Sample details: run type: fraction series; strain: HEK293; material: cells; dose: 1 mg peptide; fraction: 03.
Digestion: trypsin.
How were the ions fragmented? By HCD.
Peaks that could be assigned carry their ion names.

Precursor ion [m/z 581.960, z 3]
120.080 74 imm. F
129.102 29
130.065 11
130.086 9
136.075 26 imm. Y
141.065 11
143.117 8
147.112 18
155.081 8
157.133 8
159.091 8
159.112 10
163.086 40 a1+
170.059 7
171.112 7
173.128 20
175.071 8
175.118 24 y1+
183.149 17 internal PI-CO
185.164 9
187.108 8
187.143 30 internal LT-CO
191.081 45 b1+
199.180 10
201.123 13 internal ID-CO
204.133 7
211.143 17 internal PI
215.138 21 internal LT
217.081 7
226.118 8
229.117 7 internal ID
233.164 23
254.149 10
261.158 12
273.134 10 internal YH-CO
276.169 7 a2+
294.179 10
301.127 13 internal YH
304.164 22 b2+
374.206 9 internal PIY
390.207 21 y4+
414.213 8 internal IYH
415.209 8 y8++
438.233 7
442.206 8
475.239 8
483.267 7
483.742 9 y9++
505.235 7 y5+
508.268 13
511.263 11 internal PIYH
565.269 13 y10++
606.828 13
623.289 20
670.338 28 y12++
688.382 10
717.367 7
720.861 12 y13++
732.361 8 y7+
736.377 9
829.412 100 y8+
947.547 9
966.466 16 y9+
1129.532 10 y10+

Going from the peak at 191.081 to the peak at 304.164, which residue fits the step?
The gap equals 113.083 and corresponds to leucine or isoleucine (L/I), which has a residue mass of 113.084.

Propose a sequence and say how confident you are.
(carb)-FLTPIYHPNIDSAGR
ID confidence: 99%